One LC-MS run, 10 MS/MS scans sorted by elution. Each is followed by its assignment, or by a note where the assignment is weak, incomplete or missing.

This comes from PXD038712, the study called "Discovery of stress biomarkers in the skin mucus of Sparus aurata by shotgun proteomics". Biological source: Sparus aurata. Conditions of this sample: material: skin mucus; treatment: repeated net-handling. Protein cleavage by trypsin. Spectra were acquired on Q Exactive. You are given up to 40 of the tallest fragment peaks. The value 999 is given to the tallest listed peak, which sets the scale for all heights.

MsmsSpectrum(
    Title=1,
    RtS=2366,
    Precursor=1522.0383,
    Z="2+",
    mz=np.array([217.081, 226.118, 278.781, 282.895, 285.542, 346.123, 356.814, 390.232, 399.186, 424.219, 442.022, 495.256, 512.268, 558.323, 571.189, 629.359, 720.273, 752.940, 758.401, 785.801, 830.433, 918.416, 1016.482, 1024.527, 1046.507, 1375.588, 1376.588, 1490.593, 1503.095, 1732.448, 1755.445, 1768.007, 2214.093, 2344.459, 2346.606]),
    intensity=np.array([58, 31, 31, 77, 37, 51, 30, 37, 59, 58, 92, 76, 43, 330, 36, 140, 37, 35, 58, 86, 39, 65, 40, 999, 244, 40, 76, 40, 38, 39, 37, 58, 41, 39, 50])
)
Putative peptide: EESEEDDDDEDDEDDDEEEEAPATAAK isolated at M+1, 0.90
Elemental formula: C116H168N28O68 | Share of listed intensity explained: 25%
Peak assignments: b3 (346.123) | y4 (390.232) | y6 (558.323) | y7 (629.359) | y8 (758.401) | y10 (1016.482) | y13 (1375.588) | y13 13C (1376.588) | y14 (1490.593)

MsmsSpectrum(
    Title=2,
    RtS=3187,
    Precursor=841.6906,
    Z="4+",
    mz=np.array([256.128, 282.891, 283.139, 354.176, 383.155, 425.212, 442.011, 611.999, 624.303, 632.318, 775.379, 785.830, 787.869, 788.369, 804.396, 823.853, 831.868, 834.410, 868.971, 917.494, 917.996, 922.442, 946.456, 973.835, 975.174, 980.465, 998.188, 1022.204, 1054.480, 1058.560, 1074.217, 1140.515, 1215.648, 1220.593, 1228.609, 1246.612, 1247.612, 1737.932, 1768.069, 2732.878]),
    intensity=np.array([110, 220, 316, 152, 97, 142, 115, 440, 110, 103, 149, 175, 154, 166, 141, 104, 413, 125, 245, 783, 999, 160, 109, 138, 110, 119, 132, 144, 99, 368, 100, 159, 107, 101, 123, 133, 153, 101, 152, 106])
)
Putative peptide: AAGTAAPSPHAAATAPGQPPLVSSQANRPQQGQVK isolated at M+2, 0.60
Peak assignments: int. APS (256.128) | b4-18 (283.139) | b5-18 (354.176) | b6-18 (425.212) | y17^3 (611.999) | b19-18^2 (804.396) | y16^2 (868.971) | y17^2 (917.494) | y17^2 13C (917.996) | y29^3 (973.835) | y20^2 (1058.560) | y24^2 (1215.648) | b15-18 (1228.609) | b15 (1246.612) | b15 13C (1247.612)

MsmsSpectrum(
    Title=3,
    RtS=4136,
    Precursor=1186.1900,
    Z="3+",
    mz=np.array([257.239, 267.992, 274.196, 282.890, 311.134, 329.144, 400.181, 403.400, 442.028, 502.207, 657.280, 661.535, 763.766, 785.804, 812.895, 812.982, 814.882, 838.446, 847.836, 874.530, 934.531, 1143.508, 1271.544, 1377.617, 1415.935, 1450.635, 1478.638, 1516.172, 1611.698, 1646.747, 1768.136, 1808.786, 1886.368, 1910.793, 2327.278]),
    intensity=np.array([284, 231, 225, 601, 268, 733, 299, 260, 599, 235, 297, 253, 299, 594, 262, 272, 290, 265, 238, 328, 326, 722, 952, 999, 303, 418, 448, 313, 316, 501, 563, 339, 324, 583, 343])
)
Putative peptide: AEQAQEEEAERPPGEEEPATPEGTDTEELMQK isolated at M+1, 0.60
Peak assignments: b3-18 (311.134) | b3 (329.144) | b4 (400.181) | b6 (657.280) | b11 (1271.544) | y12 (1377.617) | y15 (1646.747)

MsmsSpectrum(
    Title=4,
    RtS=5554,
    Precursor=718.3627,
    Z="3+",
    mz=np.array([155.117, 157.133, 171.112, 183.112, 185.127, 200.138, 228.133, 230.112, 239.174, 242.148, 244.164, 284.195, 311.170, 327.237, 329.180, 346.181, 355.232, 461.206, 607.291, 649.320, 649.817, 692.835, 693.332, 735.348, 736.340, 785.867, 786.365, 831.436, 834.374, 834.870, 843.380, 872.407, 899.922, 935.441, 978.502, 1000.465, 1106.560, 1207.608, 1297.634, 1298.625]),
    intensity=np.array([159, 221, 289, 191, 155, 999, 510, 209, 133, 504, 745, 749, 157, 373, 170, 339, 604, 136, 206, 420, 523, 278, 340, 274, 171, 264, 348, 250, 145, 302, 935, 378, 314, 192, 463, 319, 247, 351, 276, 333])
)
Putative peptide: LGLAIN[+0.9840]GESPSIQHQFNGNR, 0.95
Elemental formula: C92H145N29O31 | Share of listed intensity explained: 65%
Peak assignments: int. LA-28 (157.133) | b2 (171.112) | int. LA (185.127) | int. IQ (242.148) | b3 (284.195) | int. SIQ-18 (311.170) | a4 (327.237) | int. SIQ (329.180) | y3 (346.181) | b4 (355.232) | y5 (607.291) | y11^2 (649.320) | y11^2 13C (649.817) | y12^2 (692.835) | y12^2 13C (693.332) | y6 (735.348) | y14^2 (785.867) | y14^2 13C (786.365) | y15-18^2 (834.374) | y15-17^2 (834.870) | y15^2 (843.380) | y7 (872.407) | y16^2 (899.922) | y17^2 (935.441) | y8 (1000.465) | y11 (1297.634)

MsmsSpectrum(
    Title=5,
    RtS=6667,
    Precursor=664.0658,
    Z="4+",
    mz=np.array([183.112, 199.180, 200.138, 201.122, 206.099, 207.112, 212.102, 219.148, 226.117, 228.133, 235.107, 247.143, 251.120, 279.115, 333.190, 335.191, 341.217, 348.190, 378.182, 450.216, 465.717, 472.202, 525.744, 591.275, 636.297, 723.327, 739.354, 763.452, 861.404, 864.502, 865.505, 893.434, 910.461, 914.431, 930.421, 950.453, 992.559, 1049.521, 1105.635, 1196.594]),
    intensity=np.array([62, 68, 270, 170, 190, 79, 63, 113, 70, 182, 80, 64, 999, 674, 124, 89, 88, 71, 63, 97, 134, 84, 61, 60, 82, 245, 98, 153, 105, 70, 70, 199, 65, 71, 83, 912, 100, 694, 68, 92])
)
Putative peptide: SIFVLHAC[+57.0215]AHNPTGTDPNQEEWK isolated at M+2, 0.60
Peak assignments: b2-18 (183.112) | b2 (201.122) | y2 (333.190) | b3 (348.190) | y7^2 (465.717) | y4 (591.275) | b16^2 (861.404) | b8-18 (910.461) | y7 (930.421)

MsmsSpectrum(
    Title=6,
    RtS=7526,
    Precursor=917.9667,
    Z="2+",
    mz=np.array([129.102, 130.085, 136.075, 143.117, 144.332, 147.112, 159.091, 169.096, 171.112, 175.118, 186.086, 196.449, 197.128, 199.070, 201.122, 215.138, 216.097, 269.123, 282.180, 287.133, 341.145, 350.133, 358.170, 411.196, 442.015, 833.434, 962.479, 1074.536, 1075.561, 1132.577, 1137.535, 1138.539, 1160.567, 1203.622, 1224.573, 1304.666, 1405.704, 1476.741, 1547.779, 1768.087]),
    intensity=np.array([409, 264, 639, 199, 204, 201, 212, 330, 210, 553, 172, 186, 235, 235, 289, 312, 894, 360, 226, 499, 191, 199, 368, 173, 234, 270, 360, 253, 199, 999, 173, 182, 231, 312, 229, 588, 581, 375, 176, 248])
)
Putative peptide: NTAAATTAGLESELESLR isolated at M+1, 0.99
Elemental formula: C75H128N22O31 | Share of listed intensity explained: 60%
Peak assignments: int. GL-28 (143.117) | int. GL (171.112) | y1 (175.118) | b2-17 (199.070) | int. SL (201.122) | b2 (216.097) | b3-18 (269.123) | b3 (287.133) | b4-17 (341.145) | b4 (358.170) | b5-18 (411.196) | y7 (833.434) | y8 (962.479) | y9 (1075.561) | y10 (1132.577) | y11 (1203.622) | y12 (1304.666) | y13 (1405.704) | y14 (1476.741) | y15 (1547.779)

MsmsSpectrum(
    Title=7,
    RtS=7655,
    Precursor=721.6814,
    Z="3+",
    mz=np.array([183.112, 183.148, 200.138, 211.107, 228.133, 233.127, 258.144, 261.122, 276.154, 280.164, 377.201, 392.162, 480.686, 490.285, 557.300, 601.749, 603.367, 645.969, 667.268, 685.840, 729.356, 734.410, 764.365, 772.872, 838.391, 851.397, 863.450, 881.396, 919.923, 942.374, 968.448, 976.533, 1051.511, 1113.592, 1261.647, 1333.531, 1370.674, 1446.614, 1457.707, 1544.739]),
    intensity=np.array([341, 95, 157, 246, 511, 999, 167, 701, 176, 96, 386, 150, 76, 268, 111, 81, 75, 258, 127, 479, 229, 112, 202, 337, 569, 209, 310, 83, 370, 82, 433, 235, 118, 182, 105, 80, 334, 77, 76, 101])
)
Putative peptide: NAGNMSEVVPLSLSGAEQGFR, 0.60
Peak assignments: y7 (764.365) | y8 (851.397) | y10 (1051.511) | y12 (1261.647)

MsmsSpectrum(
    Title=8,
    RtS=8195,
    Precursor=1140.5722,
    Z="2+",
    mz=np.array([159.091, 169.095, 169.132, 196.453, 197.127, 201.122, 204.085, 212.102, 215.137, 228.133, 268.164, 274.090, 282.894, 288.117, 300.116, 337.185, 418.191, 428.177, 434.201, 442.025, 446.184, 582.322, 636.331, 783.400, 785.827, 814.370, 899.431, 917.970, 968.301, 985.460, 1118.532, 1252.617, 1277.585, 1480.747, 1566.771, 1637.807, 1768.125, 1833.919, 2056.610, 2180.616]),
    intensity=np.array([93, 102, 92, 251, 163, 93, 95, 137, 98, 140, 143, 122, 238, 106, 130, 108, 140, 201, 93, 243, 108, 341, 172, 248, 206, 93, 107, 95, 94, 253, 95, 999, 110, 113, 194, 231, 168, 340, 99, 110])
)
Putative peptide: STEGAPVASNLPAVSDFGADFVK isolated at M+1, 0.90
Elemental formula: C101H155N25O35 | Share of listed intensity explained: 59%
Peak assignments: int. AP (169.095) | int. PV-28 (169.132) | int. PV (197.127) | int. NL (228.133) | int. APV (268.164) | int. TEG (288.117) | b3-18 (300.116) | a5 (418.191) | b5-18 (428.177) | b5 (446.184) | int. PVASNL (582.322) | y6 (636.331) | y7 (783.400) | y9 (985.460) | y12 (1252.617) | y15 (1566.771) | y16 (1637.807) | y18 (1833.919)

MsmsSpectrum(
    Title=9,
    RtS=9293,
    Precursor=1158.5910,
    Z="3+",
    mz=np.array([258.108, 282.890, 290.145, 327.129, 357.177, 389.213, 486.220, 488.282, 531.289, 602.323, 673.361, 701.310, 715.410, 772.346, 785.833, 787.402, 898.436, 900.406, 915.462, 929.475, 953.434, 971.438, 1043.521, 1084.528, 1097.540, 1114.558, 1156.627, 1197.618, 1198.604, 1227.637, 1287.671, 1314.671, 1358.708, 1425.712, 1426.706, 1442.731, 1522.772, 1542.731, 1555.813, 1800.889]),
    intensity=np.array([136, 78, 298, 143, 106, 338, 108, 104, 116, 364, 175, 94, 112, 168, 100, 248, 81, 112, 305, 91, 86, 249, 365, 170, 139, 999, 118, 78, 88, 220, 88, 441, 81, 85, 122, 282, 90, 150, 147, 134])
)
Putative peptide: VEQESQAQALLDQTINM[+15.9949]LQSIAQQNANVVDR isolated at M+3, 0.80
Peak assignments: int. EQ (258.108) | y2 (290.145) | b3 (357.177) | y3 (389.213) | b4 (486.220) | y4 (488.282) | y5 (602.323) | y6 (673.361) | b6 (701.310) | b7 (772.346) | y7 (787.402) | y8-17 (898.436) | b8 (900.406) | y8 (915.462) | b9-18 (953.434) | b9 (971.438) | y9 (1043.521) | b10 (1084.528) | y10-17 (1097.540) | y10 (1114.558) | b11 (1197.618) | y11 (1227.637) | y12 (1314.671) | y13-17 (1425.712) | y13-17 13C (1426.706) | y13 (1442.731) | y14 (1555.813)

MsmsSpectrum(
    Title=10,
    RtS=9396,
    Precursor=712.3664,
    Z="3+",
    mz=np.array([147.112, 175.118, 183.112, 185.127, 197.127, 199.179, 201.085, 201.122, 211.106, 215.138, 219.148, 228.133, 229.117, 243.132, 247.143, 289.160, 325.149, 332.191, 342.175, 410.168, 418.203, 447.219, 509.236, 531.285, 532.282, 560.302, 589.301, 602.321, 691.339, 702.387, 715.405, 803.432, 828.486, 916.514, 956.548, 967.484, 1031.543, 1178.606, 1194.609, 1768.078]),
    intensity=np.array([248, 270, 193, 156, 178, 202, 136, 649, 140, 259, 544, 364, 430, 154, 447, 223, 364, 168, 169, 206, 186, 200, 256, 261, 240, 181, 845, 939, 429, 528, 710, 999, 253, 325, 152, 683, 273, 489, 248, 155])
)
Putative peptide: DLGQSLYAMAEQLIALENR, 0.99
Elemental formula: C92H151N25O31S | Share of listed intensity explained: 30%
Peak assignments: y1 (175.118) | a2 (201.122) | b2-18 (211.106) | b2 (229.117) | y2 (289.160) | y3 (418.203) | y4 (531.285) | y5 (602.321) | y6 (715.405) | y7 (828.486) | y8 (956.548)